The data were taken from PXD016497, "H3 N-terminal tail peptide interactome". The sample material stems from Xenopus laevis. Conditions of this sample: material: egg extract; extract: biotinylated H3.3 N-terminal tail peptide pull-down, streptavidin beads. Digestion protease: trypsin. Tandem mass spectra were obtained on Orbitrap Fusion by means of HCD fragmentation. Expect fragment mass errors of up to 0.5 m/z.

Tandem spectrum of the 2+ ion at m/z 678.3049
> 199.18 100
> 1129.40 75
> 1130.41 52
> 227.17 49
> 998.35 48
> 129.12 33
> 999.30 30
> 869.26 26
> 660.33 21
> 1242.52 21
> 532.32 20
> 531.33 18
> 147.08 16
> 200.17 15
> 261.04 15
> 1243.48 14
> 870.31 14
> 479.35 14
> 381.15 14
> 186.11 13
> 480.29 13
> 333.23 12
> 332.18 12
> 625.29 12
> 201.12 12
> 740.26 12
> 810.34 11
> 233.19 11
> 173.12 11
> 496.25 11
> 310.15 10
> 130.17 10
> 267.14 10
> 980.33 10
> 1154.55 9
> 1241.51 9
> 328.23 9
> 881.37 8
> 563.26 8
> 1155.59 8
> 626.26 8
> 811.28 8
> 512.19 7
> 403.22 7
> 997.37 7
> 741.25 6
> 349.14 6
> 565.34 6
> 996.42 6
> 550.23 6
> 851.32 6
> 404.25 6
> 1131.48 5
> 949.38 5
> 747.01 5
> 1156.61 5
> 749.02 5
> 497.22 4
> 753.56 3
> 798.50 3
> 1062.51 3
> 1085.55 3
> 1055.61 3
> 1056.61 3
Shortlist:
#1 LLMEEDEDAYK | 99%
Molecular formula: C58H90N12O23S | Theoretical neutral mass: 1354.5962 Da | Bond coverage: 10 of 10 | Residues the ladder does not order: none
Peak labels:
y1-18: 129.12
y1: 147.08
a2: 199.18
b2: 227.17
y2: 310.15
y3: 381.15
y4: 496.25
y4 iso1: 497.22
y9(2+): 565.34
y5: 625.29
y6: 740.26
y6 iso1: 741.25
y7-18: 851.32
y7: 869.26
y7 iso1: 870.31
y8-18: 980.33
y8: 998.35
y8 iso1: 999.30
y9: 1129.40
y9 iso1: 1130.41
y10: 1242.52
y10 iso1: 1243.48